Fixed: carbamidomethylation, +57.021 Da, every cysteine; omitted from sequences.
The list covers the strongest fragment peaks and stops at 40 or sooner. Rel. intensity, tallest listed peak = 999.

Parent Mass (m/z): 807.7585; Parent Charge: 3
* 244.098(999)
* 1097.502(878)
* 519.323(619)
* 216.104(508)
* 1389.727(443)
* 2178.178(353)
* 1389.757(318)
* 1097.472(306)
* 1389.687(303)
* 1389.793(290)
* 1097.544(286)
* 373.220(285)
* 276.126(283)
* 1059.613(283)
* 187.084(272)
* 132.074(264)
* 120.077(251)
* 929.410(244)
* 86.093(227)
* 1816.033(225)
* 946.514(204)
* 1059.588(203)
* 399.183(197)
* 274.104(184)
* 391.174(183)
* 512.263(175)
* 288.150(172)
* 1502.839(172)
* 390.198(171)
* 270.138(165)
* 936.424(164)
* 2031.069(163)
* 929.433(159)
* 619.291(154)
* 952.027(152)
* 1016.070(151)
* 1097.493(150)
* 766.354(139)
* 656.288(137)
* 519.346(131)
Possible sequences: {"GWFQSSLLIGCILNNQAPFKK": 0.45, "GWFQSSLLLGCILNNQAPFKK": 0.45}
Annotation, assuming the first: b(3) at 391.174, y(4) at 519.323, y(8) at 946.514, y(17)^2+ at 952.027, y(18)^2+ at 1016.070, y(9) at 1059.588, y(12) at 1389.727, y(13) at 1502.839, y(16) at 1816.033, y(18) at 2031.069, y(19) at 2178.178

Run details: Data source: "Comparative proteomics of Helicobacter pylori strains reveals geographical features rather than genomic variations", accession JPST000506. The sample: organism: Helicobacter pylori. Enzyme used for proteolysis: trypsin.